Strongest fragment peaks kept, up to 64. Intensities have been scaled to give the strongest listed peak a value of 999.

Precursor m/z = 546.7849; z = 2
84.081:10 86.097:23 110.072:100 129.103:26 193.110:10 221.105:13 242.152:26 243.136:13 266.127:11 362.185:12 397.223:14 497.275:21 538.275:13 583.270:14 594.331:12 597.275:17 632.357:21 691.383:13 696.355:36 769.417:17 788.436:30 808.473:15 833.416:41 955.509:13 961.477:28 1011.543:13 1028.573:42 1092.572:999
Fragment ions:
m/z 397.223: y3 +HQL
m/z 808.473: y7
m/z 955.509: y8 +M(+15.99)
m/z 583.270: b5
m/z 696.355: b6 +L
m/z 833.416: b7 +H
m/z 961.477: b8 +Q
m/z 242.152: y2-H2O
m/z 243.136: y2-NH3
m/z 221.105: b2-CH4SO
m/z 632.357: b6-CH4SO
m/z 769.417: b7-CH4SO
m/z 538.275: precursor-NH3++
m/z 1092.572: precursor
m/z 86.097: immonium L/I
m/z 110.072: immonium H
Candidate peptides: {"HM(+15.99)GQLLHQL": 0.99}
Chemical formula: C47H77N15O13S | Monoisotopic mass: 1091.5546 Da | Precursor error: +0.6 ppm | Explained intensity: 86% | Bonds covered: 6 of 8 | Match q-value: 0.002 | From protein: Eukaryotic translation initiation factor 4 gamma 1 (EIF4G1, Q04637) | Residues: 1296-1304 | Species: Homo sapiens | Observed mass: 1091.555 Da | Residues the ladder does not order: G3-L5
Another precursor seems to contribute: SAM(+15.99)PPPPPQGV [z=2] - y5 497.275, y6 594.331, b6 597.275, y7 691.383, y8 788.436

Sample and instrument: This sample is of Homo sapiens origin. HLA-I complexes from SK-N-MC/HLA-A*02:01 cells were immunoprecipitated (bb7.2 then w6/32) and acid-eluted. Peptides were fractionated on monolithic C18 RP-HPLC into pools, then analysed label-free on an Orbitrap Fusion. Sample conditions: run type: fraction series; strain: SK-N-MC expressing HLA-A*02:01; material: cells; health: Ewing sarcoma; treatment: untreated; extract: HLA class I peptides (bb7.2 immunoprecipitation); fraction: 2. No protease digestion was performed before the peptides were measured. Recorded on Orbitrap Fusion.